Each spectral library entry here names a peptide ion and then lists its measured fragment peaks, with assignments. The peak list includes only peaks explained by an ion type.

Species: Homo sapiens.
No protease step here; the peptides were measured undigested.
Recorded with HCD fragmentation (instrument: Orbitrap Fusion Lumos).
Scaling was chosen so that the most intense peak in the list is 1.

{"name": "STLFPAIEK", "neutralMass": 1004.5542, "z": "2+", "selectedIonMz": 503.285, "mz": [120.081,129.102,147.113,161.092,169.097,171.076,187.144,189.087,215.139,233.165,258.145,261.159,276.155,279.168,282.181,284.160,302.171,389.239,411.223,429.251,460.276,494.279,539.320,557.329,686.388,704.398,817.482], "intensity": [0.178,0.094,0.053,0.205,0.077,0.091,0.090,0.224,0.051,0.142,0.058,0.065,0.085,0.059,0.085,0.376,0.053,0.085,0.089,0.057,0.049,0.040,0.038,1.000,0.039,0.699,0.448], "label": ["imm(F)","y1-H2O","y1","a2","internal PA","b2-H2O","internal TL-CO","b2","internal TL","internal LF-CO","y2-H2O","internal LF","y2","y5++","internal PAI","b3-H2O","b3","y3","internal PAIE","internal LFPA","y4","prec-H2O++","y5-H2O","y5","y6-H2O","y6","y7"]}
Posterior probability: 0.99

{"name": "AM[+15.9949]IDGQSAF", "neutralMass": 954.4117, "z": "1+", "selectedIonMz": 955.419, "mz": [120.081,155.082,166.086,219.080,255.109,268.166,273.119,301.114,332.163,376.154,383.192,388.146,414.198,433.175,434.204,440.214,447.191,504.212,568.272,614.261,632.271,655.306,719.304,726.341], "intensity": [0.190,0.217,0.069,1.000,0.091,0.066,0.108,0.195,0.270,0.152,0.146,0.091,0.162,0.065,0.086,0.111,0.284,0.064,0.228,0.061,0.078,0.106,0.074,0.100], "label": ["imm(F)","b2-CH4SO","y1","b2","internal GQS-H2O","b3-CH4SO","internal GQS","internal DGQ","b3","internal M[+15.9949]ID","b4-CH4SO","internal DGQS","internal IDGQ","internal M[+15.9949]IDG","y4-H2O","b5-CH4SO","b4","b5","b6-CH4SO","b6-H2O","b6","b7-CH4SO","b7","b8-CH4SO"]}
Posterior probability: 0.99

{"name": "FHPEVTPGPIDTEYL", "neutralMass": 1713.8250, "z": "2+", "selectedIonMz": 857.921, "mz": [132.102,136.076,199.071,217.082,227.103,231.098,257.140,285.134,295.165,326.171,328.114,346.124,365.218,383.192,427.219,433.213,480.245,481.740,509.185,511.229,538.285,556.264,581.293,595.796,610.298,637.314,646.320,693.335,701.836,711.345,865.421,1004.492,1047.561,1048.565,1075.557,1190.586,1273.627,1291.632,1392.677,1402.664,1420.673], "intensity": [0.109,1.000,0.122,0.090,0.118,0.128,0.109,0.804,0.755,0.332,0.187,0.137,0.151,0.098,0.326,0.066,0.494,0.156,0.068,0.133,0.063,0.056,0.217,0.078,0.383,0.118,0.207,0.454,0.110,0.988,0.597,0.337,0.074,0.088,0.382,0.249,0.077,0.117,0.085,0.110,0.517], "label": ["y1","imm(Y)","internal DT-H2O","internal DT","internal PE","internal TE","a2","b2","y2","internal PEV","internal DTE-H2O","internal DTE","internal PGPI","internal GPID","internal PEVT","b8++","internal PGPID","b9++","internal DTEY","b4","b10++","internal PIDTE","internal PEVTPG","b11++","b5","b12-H2O++","b12++","b6-H2O","b13-H2O++","b6","b8","y9","a10","a10 M+1","b10","b11","b12-H2O","b12","a13","b13-H2O","b13"]}
Posterior probability: 0.99

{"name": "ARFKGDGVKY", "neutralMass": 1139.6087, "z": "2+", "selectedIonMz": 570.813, "mz": [136.076,182.081,211.119,228.145,293.150,310.176,407.222,416.227,466.266,471.268,480.275,503.307,561.807,562.306,638.312,675.357,715.358,732.377,803.452,813.434,814.424,831.447,913.473,959.543], "intensity": [0.024,0.025,0.045,0.032,0.056,0.367,0.029,0.079,0.102,0.053,1.000,0.051,0.211,0.260,0.020,0.322,0.022,0.133,0.582,0.022,0.041,0.999,0.031,0.036], "label": ["imm(Y)","y1","b2-NH3","b2","y2-NH3","y2","b8-H2O++","b8++","y4","b9-H2O++","b9++","b4","prec-H2O++","prec-H2O++ M+1","y6","b6","b7-NH3","b7","a8","b8-H2O","b8-NH3","b8","y8","b9"]}
Posterior probability: 0.99

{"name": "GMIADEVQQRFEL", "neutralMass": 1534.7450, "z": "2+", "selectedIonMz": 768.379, "mz": [120.081,161.074,185.128,187.071,189.069,228.133,243.134,277.118,300.155,302.153,316.114,373.190,564.314,617.261,692.374,802.421,803.407,820.430,919.500,1048.543,1128.546,1145.551,1163.568,1216.593,1217.587,1234.605,1275.606,1347.688,1404.649], "intensity": [0.152,0.186,0.060,0.062,0.266,0.050,0.225,0.098,0.085,0.248,0.061,0.080,0.148,0.052,0.329,0.067,0.079,0.637,0.427,0.353,0.142,0.054,0.733,0.065,0.097,1.000,0.061,0.133,0.051], "label": ["imm(F)","a2","internal IA","internal AD","b2","internal VQ","y2-H2O","internal FE","internal IAD","b3","internal ADE","b4","y4","b6","y5","y6-H2O","y6-NH3","y6","y7","y8","b10","y9-H2O","y9","y10-H2O","y10-NH3","y10","b11","y11","b12"]}
Posterior probability: 0.99

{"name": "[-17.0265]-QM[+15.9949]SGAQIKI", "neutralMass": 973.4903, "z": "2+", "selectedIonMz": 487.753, "mz": [132.102,195.076,231.080,242.186,243.170,257.125,259.075,260.197,282.109,328.096,339.130,344.157,346.107,373.281,385.118,403.128,446.171,456.155,474.165,483.329,484.312,501.340,538.226,572.376,584.214,602.224,629.399,698.419,715.308,716.431], "intensity": [0.256,0.501,0.077,0.200,0.130,0.128,0.775,1.000,0.072,0.077,0.087,0.359,0.227,0.221,0.512,0.751,0.126,0.143,0.598,0.139,0.147,0.178,0.092,0.144,0.129,0.204,0.319,0.084,0.152,0.723], "label": ["y1","b2-CH4SO","a2","y2-H2O","y2-NH3","internal GAQ","b2","y2","b3-CH4SO","b3-H2O","b4-CH4SO","internal SGAQ","b3","y3","b4-H2O","b4","a5","b5-H2O","b5","y4-H2O","y4-NH3","y4","b6-CH4SO","y5","b6-H2O","b6","y6","y7-H2O","b7","y7"]}
Posterior probability: 0.99